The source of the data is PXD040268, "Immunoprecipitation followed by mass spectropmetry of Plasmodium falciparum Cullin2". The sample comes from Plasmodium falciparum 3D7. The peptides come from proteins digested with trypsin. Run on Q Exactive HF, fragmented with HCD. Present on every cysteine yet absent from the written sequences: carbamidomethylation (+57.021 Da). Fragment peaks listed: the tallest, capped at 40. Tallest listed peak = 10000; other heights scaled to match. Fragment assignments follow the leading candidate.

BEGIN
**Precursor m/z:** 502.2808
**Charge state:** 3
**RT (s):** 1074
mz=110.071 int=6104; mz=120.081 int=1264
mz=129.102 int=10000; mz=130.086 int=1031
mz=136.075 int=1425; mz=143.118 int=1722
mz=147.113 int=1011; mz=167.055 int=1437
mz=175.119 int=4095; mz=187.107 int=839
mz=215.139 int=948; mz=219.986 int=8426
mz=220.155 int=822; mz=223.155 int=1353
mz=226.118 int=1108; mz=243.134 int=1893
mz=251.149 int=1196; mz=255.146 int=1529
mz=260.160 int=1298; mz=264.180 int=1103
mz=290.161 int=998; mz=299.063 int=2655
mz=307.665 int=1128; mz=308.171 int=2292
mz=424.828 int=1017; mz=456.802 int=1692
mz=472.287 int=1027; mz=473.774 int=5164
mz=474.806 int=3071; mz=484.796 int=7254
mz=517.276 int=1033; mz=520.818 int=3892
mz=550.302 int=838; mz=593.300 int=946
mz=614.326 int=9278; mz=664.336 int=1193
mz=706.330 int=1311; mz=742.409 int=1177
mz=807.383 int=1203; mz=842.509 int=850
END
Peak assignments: 110.071 imm H, 143.118 a(2), 175.119 y(1), 290.161 b(3)-H2O, 307.665 y(5)++, 308.171 b(3), 517.276 y(4), 550.302 b(5), 614.326 y(5), 664.336 b(6), 742.409 y(6)
Call: GIHIENVKPQVDR (very high, 99%)
Theoretical neutral mass: 1503.8158 Da | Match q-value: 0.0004 | Protein match: Adenosylhomocysteinase (PFE1050w, P50250) | Organism: Plasmodium falciparum | Neutral mass: 1503.821 Da | Residues the ladder does not order: G1-H3, I4-E5, Q10-D12